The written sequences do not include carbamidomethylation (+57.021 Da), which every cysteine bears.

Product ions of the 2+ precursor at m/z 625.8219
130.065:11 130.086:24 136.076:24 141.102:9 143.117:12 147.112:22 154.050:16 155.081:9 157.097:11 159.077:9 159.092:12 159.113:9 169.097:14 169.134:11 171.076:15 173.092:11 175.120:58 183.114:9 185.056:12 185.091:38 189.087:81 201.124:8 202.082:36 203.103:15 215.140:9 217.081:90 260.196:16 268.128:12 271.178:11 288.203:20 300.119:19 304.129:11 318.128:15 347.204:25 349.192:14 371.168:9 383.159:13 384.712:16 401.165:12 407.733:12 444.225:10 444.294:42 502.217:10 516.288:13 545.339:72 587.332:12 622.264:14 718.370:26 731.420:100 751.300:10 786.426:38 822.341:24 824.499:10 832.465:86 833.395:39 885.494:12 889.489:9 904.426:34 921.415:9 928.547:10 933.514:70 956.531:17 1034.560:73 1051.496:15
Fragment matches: y1 at 175.12; y2 at 288.20; y4 at 444.29; y5 at 545.34; y6 at 731.42; y7 at 832.47; y8 at 933.51; y9 at 1034.56; b2 at 217.08; b3 at 318.13; y2-NH3 at 271.18; y7-H2O++ at 407.73; b3-H2O at 300.12; b4-H2O at 401.17; b5-H2O at 502.22; a2 at 189.09; int. GV at 157.10; int. TG at 159.08; int. TT-H2O at 185.09; int. TT at 203.10; int. WTGV at 444.23; immonium W at 159.09
Sequence: SETTTWTGVIR (0.99)
Formula: C54H87N15O19
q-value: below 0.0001
Taxon: Cupriavidus metallidurans
Stretches of unproven order: S1-E2, G8-V9

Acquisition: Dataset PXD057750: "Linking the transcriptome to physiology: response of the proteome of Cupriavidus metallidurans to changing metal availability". Species of origin: Cupriavidus metallidurans CH34. The sample: medium: Tris-buffered mineral salt medium with sodium gluconate. Proteins were digested with trypsin. Acquisition details: instrument Orbitrap Exploris 480, fragmentation HCD.